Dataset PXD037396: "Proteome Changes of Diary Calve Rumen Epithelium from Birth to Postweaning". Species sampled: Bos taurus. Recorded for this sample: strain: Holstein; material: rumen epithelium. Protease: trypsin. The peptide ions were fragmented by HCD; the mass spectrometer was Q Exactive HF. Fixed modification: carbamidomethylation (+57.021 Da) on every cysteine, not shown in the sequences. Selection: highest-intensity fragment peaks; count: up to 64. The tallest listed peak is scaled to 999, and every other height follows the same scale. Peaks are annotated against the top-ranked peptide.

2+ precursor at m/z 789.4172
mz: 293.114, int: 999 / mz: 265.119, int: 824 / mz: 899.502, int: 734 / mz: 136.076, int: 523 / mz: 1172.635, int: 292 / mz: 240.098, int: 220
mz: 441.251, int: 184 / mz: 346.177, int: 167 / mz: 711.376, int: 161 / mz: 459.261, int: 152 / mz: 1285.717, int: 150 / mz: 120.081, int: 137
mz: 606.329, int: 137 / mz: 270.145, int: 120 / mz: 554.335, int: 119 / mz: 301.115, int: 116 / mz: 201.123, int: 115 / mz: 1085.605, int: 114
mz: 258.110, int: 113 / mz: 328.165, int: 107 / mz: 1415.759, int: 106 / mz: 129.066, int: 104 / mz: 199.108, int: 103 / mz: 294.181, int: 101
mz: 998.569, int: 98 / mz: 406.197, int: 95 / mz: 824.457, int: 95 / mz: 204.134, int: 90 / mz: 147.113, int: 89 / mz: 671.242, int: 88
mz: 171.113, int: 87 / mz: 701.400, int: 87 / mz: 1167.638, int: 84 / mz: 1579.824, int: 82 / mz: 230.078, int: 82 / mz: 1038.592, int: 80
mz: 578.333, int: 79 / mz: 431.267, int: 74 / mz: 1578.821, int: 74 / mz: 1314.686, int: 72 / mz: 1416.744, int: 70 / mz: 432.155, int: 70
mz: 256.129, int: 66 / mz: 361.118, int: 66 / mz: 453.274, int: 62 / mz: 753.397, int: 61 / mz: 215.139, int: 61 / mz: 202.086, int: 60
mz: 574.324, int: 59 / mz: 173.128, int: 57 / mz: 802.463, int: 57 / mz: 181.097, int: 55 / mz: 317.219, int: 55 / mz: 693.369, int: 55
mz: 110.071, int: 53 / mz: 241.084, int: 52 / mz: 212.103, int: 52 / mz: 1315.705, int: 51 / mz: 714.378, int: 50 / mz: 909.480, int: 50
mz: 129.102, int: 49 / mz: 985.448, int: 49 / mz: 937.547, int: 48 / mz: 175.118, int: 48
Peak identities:
imm. F 120.081
y1-H2O+ 129.102
imm. Y 136.076
y1+ 147.113
internal PT-CO 171.113
internal IS-CO 173.128
internal PT-H2O 181.097
internal PT 199.108
internal IS 201.123
a2+ 265.119
b2+ 293.114
y2+ 294.181
internal PTF-H2O 328.165
internal PTF 346.177
b3+ 406.197
y3+ 441.251
internal PTFL 459.261
y4+ 554.335
internal PTFLF 606.329
y5+ 701.400
internal PTFLFF 753.397
y7+ 899.502
y8+ 998.569
y9+ 1085.605
y10+ 1172.635
y11+ 1285.717
Peptide candidates:
1) YEISSVPTFLFFK, very high, 99%
Modifications: none
Precursor error: +1.3 ppm
Matched intensity: 65%
Bond coverage: 10 of 12
Taxon: Bos taurus
Precursor neutral mass: 1576.820 Da
Stretches of unproven order: Y1-E2, P7-T8